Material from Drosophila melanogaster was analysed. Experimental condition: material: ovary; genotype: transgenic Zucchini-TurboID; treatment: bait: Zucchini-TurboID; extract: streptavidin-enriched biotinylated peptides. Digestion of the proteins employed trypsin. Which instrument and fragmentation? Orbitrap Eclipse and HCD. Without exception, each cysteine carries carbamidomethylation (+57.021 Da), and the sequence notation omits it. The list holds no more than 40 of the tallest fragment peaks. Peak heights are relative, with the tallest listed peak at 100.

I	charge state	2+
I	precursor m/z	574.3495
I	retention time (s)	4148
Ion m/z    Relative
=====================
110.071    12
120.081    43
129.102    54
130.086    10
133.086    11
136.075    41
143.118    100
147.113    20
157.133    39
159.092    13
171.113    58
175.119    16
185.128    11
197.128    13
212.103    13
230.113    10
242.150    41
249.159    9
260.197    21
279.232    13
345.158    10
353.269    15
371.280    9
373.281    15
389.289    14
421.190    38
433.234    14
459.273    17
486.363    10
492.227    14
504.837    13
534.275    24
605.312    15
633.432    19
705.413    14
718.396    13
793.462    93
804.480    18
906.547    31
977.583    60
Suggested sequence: GIAICFLILK
Est. probability: 0.99
Other candidates: -
Modifications: only the fixed ones
Mass error: +0.8 ppm
Organism: Drosophila melanogaster
Observed mass: 1146.684 Da
Order taken from the database: G1-I2
Assignments: F immonium 120.081; y1-18 129.102; y1-17 130.086; a2 143.118; y1 147.113; int IA-28 157.133; b2 171.113; int IA 185.128; b3 242.150; y2 260.197; int AIC 345.158; y3 373.281; int ICF 421.190; y4 486.363; int AICF 492.227; int ICFL 534.275; y5 633.432; y6 793.462; y7 906.547; y8 977.583